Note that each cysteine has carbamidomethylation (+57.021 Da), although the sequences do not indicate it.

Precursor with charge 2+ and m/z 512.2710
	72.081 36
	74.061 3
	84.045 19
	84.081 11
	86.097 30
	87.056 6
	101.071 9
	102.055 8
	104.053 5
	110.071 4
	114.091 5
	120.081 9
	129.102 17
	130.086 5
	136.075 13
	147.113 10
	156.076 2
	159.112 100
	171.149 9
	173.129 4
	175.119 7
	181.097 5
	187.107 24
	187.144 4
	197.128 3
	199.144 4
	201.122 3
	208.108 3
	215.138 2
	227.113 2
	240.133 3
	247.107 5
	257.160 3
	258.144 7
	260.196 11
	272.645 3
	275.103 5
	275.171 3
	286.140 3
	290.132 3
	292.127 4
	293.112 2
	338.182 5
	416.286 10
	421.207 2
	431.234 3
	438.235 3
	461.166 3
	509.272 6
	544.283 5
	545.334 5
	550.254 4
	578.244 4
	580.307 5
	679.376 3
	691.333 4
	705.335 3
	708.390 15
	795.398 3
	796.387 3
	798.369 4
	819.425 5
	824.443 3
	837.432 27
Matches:
- SVEYEGVLK: 0.99
Theoretical neutral mass: 1022.5284 Da | Error: -1.0 ppm | Intensity explained: 65% | Bonds covered: 5 of 8 | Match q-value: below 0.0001 | Observed mass: 1022.527 Da
Peak identities:
	72.081 36 = immonium V
	74.061 3 = unassigned
	84.045 19 = immonium E-18
	84.081 11 = immonium K-17
	86.097 30 = immonium L/I
	87.056 6 = unassigned
	101.071 9 = unassigned
	102.055 8 = immonium E
	104.053 5 = unassigned
	110.071 4 = unassigned
	114.091 5 = unassigned
	120.081 9 = unassigned
	129.102 17 = y1-18
	130.086 5 = y1-17
	136.075 13 = immonium Y
	147.113 10 = y1
	156.076 2 = unassigned
	159.112 100 = a2
	171.149 9 = unassigned
	173.129 4 = unassigned
	175.119 7 = unassigned
	181.097 5 = unassigned
	187.107 24 = b2
	187.144 4 = unassigned
	197.128 3 = unassigned
	199.144 4 = unassigned
	201.122 3 = unassigned
	208.108 3 = unassigned
	215.138 2 = unassigned
	227.113 2 = unassigned
	240.133 3 = unassigned
	247.107 5 = unassigned
	257.160 3 = unassigned
	258.144 7 = unassigned
	260.196 11 = y2
	272.645 3 = unassigned
	275.103 5 = internal EY-18
	275.171 3 = unassigned
	286.140 3 = internal EGV
	290.132 3 = unassigned
	292.127 4 = unassigned
	293.112 2 = internal EY
	338.182 5 = unassigned
	416.286 10 = y4
	421.207 2 = unassigned
	431.234 3 = unassigned
	438.235 3 = unassigned
	461.166 3 = unassigned
	509.272 6 = unassigned
	544.283 5 = unassigned
	545.334 5 = unassigned
	550.254 4 = unassigned
	578.244 4 = unassigned
	580.307 5 = unassigned
	679.376 3 = unassigned
	691.333 4 = unassigned
	705.335 3 = unassigned
	708.390 15 = y6
	795.398 3 = unassigned
	796.387 3 = unassigned
	798.369 4 = unassigned
	819.425 5 = y7-18
	824.443 3 = unassigned
	837.432 27 = y7

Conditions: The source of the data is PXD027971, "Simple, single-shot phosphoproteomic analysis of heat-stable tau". Organisms in this study: Macaca mulatta and Rattus norvegicus. The sample: material: dorsolateral prefrontal cortex; time: 19.5 years of age; age group: aged, low tau phosphorylation; extract: heat-stable fraction, total lysate (unenriched). Proteins were subjected to digestion with trypsin. Analysis was carried out on Q Exactive.